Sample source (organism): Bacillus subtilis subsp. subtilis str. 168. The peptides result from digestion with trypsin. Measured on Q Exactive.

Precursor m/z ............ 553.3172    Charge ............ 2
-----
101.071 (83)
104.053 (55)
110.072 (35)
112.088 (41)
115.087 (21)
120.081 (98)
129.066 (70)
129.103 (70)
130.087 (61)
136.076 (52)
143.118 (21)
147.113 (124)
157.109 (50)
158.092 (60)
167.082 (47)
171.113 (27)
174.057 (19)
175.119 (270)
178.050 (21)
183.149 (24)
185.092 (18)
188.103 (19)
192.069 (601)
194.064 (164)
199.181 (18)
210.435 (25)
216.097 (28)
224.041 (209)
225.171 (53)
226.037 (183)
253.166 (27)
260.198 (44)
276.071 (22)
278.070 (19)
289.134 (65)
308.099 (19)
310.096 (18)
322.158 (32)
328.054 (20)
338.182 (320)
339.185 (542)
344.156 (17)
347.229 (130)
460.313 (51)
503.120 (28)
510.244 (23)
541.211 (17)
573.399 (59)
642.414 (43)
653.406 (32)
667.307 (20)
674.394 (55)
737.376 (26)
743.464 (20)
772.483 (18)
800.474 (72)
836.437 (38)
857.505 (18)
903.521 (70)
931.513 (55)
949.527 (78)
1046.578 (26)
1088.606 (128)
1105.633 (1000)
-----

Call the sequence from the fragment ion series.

The uncharged mass of the precursor at m/z 553.3172 (2+) is 1104.620 Da.

Reading the y ions from the C-terminus, with water plus a proton (19.018) as the start:
y1 175.119: +156.101 = R
y(n) 510.244: +335.125 = an unresolved gap
y(n) 737.376: +227.132 = tentatively A + R, or L/I + N, or Q + V, order unknown
y(n) 836.437: +99.061 = V
y(n) 949.527: +113.090 = L/I
End of the y ladder to MH+: 156.10 = R

b ions: N-terminus first, starting mass one proton (1.007):
b(n) 653.406: +652.399 = an unresolved gap
b(n) 800.474: +147.068 = F
b(n) 931.513: +131.039 = M
From the end of the b ladder to the whole peptide (MH+, less water): 156.10 = R

b 653.406 plus y 510.244 differs from the neutral mass plus two protons by 57.02 = G

So far the sequence reads RLV[gap 227.132]GFMR, with masses in place of the unread parts. Mass does not tell L from I, so L stands for either.

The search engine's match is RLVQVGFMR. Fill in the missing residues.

QV accounts for the 227.132 gap (calc. 227.127).
Its calculated mass is 1104.623 Da, and the precursor gives 1104.620.

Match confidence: near certain, 99%
Annotated peaks: 175.119 -> y1 | 510.244 -> y4 | 737.376 -> y6 | 836.437 -> y7 | 949.527 -> y8 | 653.406 -> b6 | 800.474 -> b7 | 931.513 -> b8 | 157.109 -> y1-18 | 158.092 -> y1-17 | 289.134 -> y2-17 | 253.166 -> b2-17 | 772.483 -> a7 | 903.521 -> a8 | 101.071 -> Imm-Q | 104.053 -> Imm-M | 112.088 -> Imm-R-17 | 120.081 -> Imm-F